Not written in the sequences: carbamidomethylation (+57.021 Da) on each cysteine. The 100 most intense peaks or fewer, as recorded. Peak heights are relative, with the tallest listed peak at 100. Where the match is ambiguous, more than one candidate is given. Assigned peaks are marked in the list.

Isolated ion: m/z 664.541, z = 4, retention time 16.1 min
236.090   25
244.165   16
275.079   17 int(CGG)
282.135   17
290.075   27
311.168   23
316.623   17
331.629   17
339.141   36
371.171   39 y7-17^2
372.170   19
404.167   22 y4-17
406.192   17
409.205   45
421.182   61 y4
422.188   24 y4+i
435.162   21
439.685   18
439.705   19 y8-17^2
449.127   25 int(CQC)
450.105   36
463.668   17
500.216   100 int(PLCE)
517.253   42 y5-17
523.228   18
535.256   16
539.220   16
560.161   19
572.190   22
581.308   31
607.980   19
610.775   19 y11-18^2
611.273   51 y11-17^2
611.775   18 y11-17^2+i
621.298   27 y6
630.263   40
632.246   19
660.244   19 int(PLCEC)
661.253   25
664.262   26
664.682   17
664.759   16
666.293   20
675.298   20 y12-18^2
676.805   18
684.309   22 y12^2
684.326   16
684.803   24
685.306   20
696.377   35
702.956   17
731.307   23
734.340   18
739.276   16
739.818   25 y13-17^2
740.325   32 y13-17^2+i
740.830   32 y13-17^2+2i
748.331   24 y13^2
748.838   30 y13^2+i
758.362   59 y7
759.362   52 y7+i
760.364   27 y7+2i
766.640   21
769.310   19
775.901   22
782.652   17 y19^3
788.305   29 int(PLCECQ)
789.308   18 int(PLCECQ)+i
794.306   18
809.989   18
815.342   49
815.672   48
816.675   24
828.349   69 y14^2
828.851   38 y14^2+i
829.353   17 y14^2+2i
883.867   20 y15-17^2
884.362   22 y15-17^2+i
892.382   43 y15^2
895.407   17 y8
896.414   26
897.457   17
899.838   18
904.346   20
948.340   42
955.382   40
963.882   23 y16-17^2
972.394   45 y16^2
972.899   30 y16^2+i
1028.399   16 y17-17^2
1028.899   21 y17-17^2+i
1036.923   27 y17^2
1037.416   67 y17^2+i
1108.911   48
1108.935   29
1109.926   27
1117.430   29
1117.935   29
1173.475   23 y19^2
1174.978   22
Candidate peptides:
- VLPLCECQCQEQSQHHSLCGGK	99%
PTMs: only the fixed ones
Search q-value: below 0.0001
Measured neutral mass: 2654.135 Da
Order taken from the database: V1-P3, L4-C5, E11-Q14, S17-L18, C19-K22

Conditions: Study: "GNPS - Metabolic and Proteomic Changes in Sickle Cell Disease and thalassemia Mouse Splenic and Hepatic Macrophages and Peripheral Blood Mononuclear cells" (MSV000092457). The biological material was derived from Mus musculus. The study asks how macrophage metabolism and proteome are reprogrammed in two mouse models of beta-globin disorders: Berkeley sickle cell mice (Berk-ss) and beta-thalassemia mice (Hbbth3/+). Both are compared with background C57BL6/J mice. Spleen macrophages, liver macrophages and peripheral blood mononuclear cells were profiled by metabolomics and proteomics. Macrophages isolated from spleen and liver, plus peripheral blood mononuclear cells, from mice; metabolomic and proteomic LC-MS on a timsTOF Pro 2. Conditions of this sample: material: spleen macrophages; health: beta-thalassemia; genotype: Hbbth3/+ (heterozygous beta1/beta2 globin deletion). The proteins underwent trypsin digestion. Measurements were performed with timsTOF Pro 2 as the instrument.